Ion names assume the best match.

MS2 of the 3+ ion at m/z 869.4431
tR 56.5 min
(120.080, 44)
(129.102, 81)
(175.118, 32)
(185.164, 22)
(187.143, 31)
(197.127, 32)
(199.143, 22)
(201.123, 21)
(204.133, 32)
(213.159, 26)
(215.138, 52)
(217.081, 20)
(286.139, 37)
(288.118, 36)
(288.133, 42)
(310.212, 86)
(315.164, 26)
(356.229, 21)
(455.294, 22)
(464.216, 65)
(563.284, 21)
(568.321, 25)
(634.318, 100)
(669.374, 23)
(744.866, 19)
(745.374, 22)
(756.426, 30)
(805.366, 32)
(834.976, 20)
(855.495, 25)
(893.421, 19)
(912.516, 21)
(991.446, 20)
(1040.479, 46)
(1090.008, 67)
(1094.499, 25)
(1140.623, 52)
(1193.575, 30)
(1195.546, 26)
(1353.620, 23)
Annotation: 129.102 is y1-H2O, 204.133 is y2, 217.081 is b2, 286.139 is int. GID, 288.118 is b3, 315.164 is y3-H2O, 356.229 is int. KGAV, 464.216 is y4, 563.284 is y5, 634.318 is y6, 756.426 is b8, 855.495 is b9, 893.421 is y8, 912.516 is b10, 1094.499 is y10, 1140.623 is b12, 1193.575 is b24-NH3 2+, 1195.546 is y11, 1353.620 is y13
Plausible peptides:
  SEAIKGAVVGIDLGTTNSC(cam)VAVMEGK	0.99
Mods: carbamidomethylation on C19 | Chemical formula: C109H188N30O39S2 | Precursor mass error: -0.6 ppm | Backbone bonds with an ion: 14 of 25 | Residues the ladder does not order: S1-E2, I4-V8, I11-D12, G14-T15, N17-S18, C19-V20, M23-E24, G25-K26

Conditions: The sample was taken from Homo sapiens. The sample: clinical group: histologically normal; time: fetal; material: ovary; extract: basic reversed-phase peptide fractionation; method: basic reversed-phase fractionation, LTQ Orbitrap Elite; fraction: 22. The experiment used HCD for fragmentation.